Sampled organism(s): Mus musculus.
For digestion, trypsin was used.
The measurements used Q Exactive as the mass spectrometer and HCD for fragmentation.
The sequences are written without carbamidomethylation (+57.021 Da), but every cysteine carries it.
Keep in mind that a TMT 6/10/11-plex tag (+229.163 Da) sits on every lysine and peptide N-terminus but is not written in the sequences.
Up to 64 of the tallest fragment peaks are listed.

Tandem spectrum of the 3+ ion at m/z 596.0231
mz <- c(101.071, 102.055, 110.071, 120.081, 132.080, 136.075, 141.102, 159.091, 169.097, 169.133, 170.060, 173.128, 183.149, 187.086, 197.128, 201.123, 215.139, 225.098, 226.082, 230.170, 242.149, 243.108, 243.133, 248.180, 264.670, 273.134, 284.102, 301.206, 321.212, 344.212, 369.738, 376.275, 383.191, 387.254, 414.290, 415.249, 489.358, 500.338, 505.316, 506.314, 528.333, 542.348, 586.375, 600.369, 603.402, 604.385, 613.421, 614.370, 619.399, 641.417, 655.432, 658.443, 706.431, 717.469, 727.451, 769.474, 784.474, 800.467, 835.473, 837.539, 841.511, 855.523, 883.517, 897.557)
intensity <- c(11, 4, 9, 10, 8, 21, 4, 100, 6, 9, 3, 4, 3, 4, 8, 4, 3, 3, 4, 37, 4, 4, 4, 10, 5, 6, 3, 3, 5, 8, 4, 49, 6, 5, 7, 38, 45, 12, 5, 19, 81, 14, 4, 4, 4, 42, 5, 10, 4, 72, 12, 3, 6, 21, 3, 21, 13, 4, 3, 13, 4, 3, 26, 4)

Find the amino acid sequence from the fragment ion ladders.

Precursor m/z 596.0231, charge 3+, neutral mass 1785.047 Da.

Starting from water plus a proton (19.018), the y series reads from the C-terminus:
y1 376.275: +357.257 = K(+229.16)
y2 489.358: +113.083 = L/I
y3 604.385: +115.027 = D
y4 717.469: +113.084 = L/I
From: last y ion; to: whole peptide (MH+); difference: 1068.59 = a stretch of undetermined residues

b ladder, read from the N-terminal end, beginning with a proton (1.007):
b1 344.212: +343.205 = N with the terminal +229.16
b2 415.249: +71.037 = A
b3 528.333: +113.084 = L/I
b4 641.417: +113.084 = L/I
b5 769.474: +128.057 = Q
b6 883.517: +114.043 = N

b 883.517 plus y 717.469 differs from the neutral mass plus two protons by 186.08 = W

The matched sequence, NALLQNWLDIK, has a theoretical mass of 1785.055 Da. The steps do not tell L from I, so the letters chosen there are not shown by the ladders.

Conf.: 99%
Fragment ions:
159.091 → imm. W
528.333 → b(3)
641.417 → b(4)
376.275 → y(1)
489.358 → y(2)
604.385 → y(3)
415.249 → b(2)
230.170 → cleaved tag
883.517 → b(6)
717.469 → y(4)
769.474 → b(5)
500.338 → a(3)
101.071 → imm. Q
344.212 → b(1)
387.254 → a(2)
613.421 → a(4)
242.149 → int(LQ)
243.108 → int(QN)
586.375 → y(3)-H2O
855.523 → a(6)